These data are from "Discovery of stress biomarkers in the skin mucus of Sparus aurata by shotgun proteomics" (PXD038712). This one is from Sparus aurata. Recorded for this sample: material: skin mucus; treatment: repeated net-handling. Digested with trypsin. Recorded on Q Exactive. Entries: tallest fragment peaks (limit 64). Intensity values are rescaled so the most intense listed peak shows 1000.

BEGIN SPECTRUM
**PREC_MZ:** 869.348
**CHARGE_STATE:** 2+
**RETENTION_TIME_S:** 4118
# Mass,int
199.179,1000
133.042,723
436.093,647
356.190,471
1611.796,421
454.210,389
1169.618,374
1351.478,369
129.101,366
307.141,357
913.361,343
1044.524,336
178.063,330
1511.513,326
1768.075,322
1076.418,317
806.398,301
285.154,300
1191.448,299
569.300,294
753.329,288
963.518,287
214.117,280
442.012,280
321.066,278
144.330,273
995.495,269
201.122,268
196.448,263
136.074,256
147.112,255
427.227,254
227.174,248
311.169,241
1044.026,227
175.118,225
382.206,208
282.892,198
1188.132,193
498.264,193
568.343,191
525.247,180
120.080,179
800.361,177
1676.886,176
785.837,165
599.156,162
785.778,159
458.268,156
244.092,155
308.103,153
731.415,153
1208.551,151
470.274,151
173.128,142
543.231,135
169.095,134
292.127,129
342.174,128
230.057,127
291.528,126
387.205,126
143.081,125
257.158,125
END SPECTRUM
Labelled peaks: 147.112 is y1 +K | 307.141 is y2 +C[Carbamidomethyl] | 454.210 is y3 +F | 525.247 is y4 +A | 753.329 is y6 +NN | 913.361 is y7 +C[Carbamidomethyl] | 1076.418 is y8 +Y | 1191.448 is y9 +D | 1351.478 is y10 +C[Carbamidomethyl] | 1511.513 is y11 +C[Carbamidomethyl] | 227.174 is b2 +LI | 387.205 is b3 +C[Carbamidomethyl] | 129.101 is y1-18 | 199.179 is a2 | 436.093 is internal-C[Carbamidomethyl]C[Carbamidomethyl]D | 599.156 is internal-C[Carbamidomethyl]C[Carbamidomethyl]DY | 120.080 is immonium F | 133.042 is immonium C(cam) | 136.074 is immonium Y
Suggested sequence: LIC[Carbamidomethyl]C[Carbamidomethyl]DYC[Carbamidomethyl]NNAFC[Carbamidomethyl]K
Certainty: confident
Formula: C71H108N20O23S4 | Backbone bonds with an ion: 10 of 12